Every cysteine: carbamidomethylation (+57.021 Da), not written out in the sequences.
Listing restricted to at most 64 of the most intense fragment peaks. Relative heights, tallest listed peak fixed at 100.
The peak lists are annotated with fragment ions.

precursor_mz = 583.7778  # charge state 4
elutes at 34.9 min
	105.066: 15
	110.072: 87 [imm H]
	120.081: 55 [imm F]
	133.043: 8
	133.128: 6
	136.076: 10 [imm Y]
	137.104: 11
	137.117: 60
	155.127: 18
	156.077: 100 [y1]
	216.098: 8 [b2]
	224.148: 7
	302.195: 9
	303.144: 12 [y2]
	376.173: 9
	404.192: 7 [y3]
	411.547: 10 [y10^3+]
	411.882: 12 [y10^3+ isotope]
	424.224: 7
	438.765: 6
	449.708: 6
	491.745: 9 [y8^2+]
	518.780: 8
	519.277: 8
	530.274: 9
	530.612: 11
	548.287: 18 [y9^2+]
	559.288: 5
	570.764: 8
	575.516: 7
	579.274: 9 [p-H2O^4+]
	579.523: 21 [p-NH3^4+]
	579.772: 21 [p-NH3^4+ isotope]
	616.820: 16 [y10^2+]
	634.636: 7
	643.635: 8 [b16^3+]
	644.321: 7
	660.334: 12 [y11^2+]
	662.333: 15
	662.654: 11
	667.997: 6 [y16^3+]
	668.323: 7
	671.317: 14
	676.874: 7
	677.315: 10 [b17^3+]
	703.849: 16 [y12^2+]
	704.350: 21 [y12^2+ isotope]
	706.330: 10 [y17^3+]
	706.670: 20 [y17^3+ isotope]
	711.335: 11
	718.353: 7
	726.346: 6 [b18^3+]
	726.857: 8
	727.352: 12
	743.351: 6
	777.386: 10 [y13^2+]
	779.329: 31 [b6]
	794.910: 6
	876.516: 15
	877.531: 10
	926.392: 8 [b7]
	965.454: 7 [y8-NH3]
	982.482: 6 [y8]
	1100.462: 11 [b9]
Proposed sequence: SQDRYEFSSHIVRGEHTFH
Estimated probability: 99%
Modified residues: none | Explained intensity: 62% | Backbone bonds with an ion: 11 of 18 | Protein: Zinc finger protein Helios (IKZF2, Q9UKS7) | Protein positions: 508-526 | Observed mass: 2331.082 Da

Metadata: Sample organism: Homo sapiens. Recorded for this sample: extract: whole proteome; method: triplex SILAC (light/medium/heavy), basic reversed-phase fractionation, Q Exactive; silac mix: light DMSO, medium lenalidomide 1 uM, heavy lenalidomide 10 uM; fraction: 03. Frag. method: HCD.